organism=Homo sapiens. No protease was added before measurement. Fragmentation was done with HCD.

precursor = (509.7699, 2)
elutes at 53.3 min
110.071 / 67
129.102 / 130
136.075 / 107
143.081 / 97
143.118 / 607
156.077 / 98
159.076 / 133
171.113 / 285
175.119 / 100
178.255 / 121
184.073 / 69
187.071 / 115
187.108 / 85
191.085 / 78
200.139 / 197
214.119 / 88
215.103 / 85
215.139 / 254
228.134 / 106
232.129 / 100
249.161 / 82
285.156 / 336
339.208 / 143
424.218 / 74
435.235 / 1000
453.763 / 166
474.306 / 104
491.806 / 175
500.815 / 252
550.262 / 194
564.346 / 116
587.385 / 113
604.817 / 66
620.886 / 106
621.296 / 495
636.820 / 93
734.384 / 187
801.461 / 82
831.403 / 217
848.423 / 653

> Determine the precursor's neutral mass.
The m/z less the proton mass (1.00728), all multiplied by 2, is 1017.525 Da.

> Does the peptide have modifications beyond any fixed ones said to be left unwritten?
No modifications to list.

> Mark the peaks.
175.119  y1
435.235  y3
550.262  y4
621.296  y5
734.384  y6
848.423  y7
171.113  b2
285.156  b3
831.403  y7-NH3
143.118  a2
159.076  int. AD-CO
187.071  int. AD
200.139  int. NL-CO
214.119  int. VN
228.134  int. NL
136.075  immonium Y

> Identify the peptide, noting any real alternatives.
AVNLADPYR (99%)

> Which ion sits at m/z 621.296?
Peak at m/z 621.296, assigned y5: the last 5 residues (ADPYR), charge 1+.

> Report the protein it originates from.
Transcription factor JunB (JUNB, P17275), residues 40 to 48.

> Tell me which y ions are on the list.
y1, y3, y4, y5, y6 and y7.